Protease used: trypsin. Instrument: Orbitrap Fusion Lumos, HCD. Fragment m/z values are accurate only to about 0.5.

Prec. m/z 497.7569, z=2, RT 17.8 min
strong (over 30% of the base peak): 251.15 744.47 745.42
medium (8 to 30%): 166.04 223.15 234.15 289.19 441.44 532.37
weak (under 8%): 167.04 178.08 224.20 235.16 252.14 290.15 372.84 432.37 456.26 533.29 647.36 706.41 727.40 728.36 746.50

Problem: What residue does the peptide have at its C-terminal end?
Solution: R = arginine.

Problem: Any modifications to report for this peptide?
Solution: Negative.

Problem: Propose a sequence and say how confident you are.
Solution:
- IHPDKDNR, 0.99

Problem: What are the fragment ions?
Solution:
ion	m/z
y(2)	289.19
y(4)	532.37
y(5)	647.36
y(6)	744.47
y(6)^2+	372.84
y(7)^2+	441.44
b(2)	251.15
b(6)	706.41
y(6)-NH3	727.40
y(7)-H2O^2+	432.37
b(2)-NH3	234.15
a(2)	223.15
y(4) 13C	533.29
y(6)-NH3 13C	728.36
y(6) 13C	745.42

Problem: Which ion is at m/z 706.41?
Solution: That's b(6) at m/z 706.41, in other words the first 6 residues (IHPDKD), charge 1+.